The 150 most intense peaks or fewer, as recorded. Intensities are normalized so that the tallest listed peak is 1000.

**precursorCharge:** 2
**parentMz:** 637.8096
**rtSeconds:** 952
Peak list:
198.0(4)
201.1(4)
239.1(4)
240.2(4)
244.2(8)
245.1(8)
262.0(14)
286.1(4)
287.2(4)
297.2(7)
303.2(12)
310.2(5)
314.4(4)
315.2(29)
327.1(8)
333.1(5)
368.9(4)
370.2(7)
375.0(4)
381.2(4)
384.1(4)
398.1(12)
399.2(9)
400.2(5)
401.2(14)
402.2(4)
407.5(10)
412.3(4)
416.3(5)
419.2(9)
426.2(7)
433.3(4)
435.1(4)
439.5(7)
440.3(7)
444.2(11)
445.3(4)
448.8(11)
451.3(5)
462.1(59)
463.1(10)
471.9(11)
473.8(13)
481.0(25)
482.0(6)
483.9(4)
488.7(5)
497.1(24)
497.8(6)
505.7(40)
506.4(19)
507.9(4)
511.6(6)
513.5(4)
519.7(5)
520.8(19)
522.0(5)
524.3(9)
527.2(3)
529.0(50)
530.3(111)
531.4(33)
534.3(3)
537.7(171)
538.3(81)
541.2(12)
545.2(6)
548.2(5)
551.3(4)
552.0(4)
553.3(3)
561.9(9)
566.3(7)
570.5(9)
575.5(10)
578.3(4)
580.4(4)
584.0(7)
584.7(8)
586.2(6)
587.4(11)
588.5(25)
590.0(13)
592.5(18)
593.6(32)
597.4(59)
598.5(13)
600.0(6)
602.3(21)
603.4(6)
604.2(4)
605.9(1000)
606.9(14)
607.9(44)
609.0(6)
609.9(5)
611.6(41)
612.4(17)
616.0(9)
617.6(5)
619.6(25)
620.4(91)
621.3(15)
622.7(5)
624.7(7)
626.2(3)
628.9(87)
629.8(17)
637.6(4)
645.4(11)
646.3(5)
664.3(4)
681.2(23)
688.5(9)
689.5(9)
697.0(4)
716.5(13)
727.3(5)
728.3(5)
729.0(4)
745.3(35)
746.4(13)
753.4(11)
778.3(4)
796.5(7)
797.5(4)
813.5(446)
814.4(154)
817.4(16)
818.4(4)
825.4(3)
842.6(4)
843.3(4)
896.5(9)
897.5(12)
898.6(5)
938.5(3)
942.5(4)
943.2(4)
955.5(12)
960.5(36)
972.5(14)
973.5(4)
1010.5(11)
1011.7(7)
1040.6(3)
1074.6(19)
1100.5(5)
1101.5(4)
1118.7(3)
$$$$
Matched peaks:
530.3	y4+
813.5	y7+
960.5	y8+
481.0	y8++
537.7	y9++
315.2	b3+
462.1	b4+
745.3	b7+
529.0	y9-H2O++
628.9	precursor-H2O++
463.1	b4+ 13C
531.4	y4+ 13C
746.4	b7+ 13C
814.4	y7+ 13C
Interpretation: AENM(ox)PADNIKR
Confidence in the match: 0.90
Mods: oxidation on M4
Intensity explained: 34%
Cleavages seen: 4 of 10
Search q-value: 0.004

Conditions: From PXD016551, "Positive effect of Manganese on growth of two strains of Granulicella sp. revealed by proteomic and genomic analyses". Sample origin: Granulicella sp. The study tests how manganese, the trace element that best enhanced growth, changes the cytosolic proteome of two Acidobacteria strains (Granulicella sp. 5B5 and WH15) isolated from decaying wood. Cultures grown in PSYL5 medium with MnCl2 or without trace elements were harvested at day 4 in triplicate, and protein lanes were cut into gel slices for LC-MS/MS. The sample: strain: 5B5; genome: CP046444; material: cells (cytosolic protein extract); time: day 4 of growth; medium: PSYL5 medium. Protease used: trypsin. The instrument was LTQ Orbitrap Velos, and the fragmentation method was CID. Low-resolution MS/MS; allow 0.5 m/z on fragment masses.